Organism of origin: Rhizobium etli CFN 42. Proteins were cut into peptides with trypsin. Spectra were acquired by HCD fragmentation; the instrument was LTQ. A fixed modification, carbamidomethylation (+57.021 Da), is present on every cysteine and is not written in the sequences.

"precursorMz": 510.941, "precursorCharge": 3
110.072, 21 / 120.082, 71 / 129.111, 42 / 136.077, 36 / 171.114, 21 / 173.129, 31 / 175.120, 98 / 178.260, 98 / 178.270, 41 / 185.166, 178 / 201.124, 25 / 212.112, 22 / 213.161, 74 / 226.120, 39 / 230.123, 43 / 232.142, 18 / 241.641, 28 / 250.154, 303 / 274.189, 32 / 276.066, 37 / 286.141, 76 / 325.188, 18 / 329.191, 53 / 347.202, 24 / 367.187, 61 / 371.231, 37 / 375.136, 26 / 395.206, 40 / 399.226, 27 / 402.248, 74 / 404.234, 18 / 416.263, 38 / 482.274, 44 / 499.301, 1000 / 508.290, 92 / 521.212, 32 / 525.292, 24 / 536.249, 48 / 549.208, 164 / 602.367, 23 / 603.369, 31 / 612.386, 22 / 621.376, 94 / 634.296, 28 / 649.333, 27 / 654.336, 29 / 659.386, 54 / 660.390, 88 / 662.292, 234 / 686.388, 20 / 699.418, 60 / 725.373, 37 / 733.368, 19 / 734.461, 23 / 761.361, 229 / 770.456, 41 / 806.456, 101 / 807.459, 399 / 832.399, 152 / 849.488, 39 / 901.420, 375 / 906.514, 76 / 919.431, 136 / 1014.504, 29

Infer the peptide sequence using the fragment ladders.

The precursor sits at m/z 510.941 with charge 3+, so the neutral mass is 1529.801 Da.

Reading the y ions from the C-terminus, with water plus a proton (19.018) as the start:
y1 175.120: +156.102 = R
y2 274.189: +99.069 = V
y3 402.248: +128.059 = Q
y4 499.301: +97.053 = P
y5 612.386: +113.085 = L/I
y6 699.418: +87.032 = S
y7 770.456: +71.038 = A
Final y -> MH+: 760.35 = a stretch that the mass alone does not identify

b-ion series, N-terminus onward, starting at 1.007 (a proton):
b ion 549.208: +548.201 = a stretch that the mass alone does not identify
b ion 662.292: +113.084 = L/I
b ion 761.361: +99.069 = V
b ion 832.399: +71.038 = A
b ion 919.431: +87.032 = S

The steps fix [548.201]LVASLPQVR, where a mass stands for residues that they leave open. Each L may be isoleucine.

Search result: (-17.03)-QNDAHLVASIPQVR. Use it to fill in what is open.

(-17.03)-QNDAH weighs 548.198, for the gap of 548.201.
Total: 1529.795 Da calculated, 1529.801 Da from the precursor.

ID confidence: almost certain
Annotated peaks:
499.301  y4+
901.420  b9-H2O+
250.154  y4++
662.292  b6+
761.361  b7+
549.208  b5+
832.399  b8+
919.431  b9+
175.120  y1+
402.248  y3+
699.418  y6+
482.274  y4-NH3+
770.456  y7+
226.120  internal PQ
371.231  internal LVAS
521.212  a5+
274.189  y2+
173.129  internal SI-CO
1014.504  b10-H2O+
241.641  y4-NH3++
634.296  a6+
201.124  internal SI
612.386  y5+
171.114  internal VA
110.072  H immonium
733.368  a7+
325.188  internal PQV
Likely interfering peptide: LVFGSVGALR (2+, m/z 509.81): b2+ 213.161, y4+ 416.263, y6+ 602.367, y7+ 659.386, y8+ 806.456